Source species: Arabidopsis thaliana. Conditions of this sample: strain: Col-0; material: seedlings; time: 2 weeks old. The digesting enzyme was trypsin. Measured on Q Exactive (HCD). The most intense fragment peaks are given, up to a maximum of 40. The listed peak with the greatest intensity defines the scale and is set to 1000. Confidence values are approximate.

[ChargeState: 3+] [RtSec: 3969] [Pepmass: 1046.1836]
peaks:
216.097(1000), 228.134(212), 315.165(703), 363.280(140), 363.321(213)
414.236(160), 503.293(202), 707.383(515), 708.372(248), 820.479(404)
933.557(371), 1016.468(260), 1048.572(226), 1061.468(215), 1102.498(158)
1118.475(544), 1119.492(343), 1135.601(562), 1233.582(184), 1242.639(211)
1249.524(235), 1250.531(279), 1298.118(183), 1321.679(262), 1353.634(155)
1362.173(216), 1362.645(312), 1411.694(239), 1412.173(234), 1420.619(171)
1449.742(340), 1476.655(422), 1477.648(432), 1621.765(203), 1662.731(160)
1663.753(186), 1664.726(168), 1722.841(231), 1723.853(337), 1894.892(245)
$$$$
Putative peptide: SQVVKEGYTIHGN[Deamidated]TGDQWSDLLGFAVASR, probability 0.90
Elemental formula: C138H210N38O46
Monoisotopic mass: 3135.5261 Da
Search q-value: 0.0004
Neutral mass: 3135.529 Da
Order taken from the database: S1-Q2, G7-I10, G12-N13, G15-D16, G23-F24, A25-R29
Peak identities:
- b2, 216.097
- int. QV, 228.134
- b3, 315.165
- b4, 414.236
- y5, 503.293
- y7, 707.383
- y8, 820.479
- y9, 933.557
- y19++, 1016.468
- y10, 1048.572
- b20++, 1102.498
- y11, 1135.601
- y23++, 1233.582
- b11, 1242.639
- y24++, 1298.118
- y12, 1321.679
- y25-NH3++, 1353.634
- y25++, 1362.173
- y26++, 1411.694
- y13, 1449.742
- y15, 1621.765
- y16, 1722.841
- y16 M+1, 1723.853
- y18, 1894.892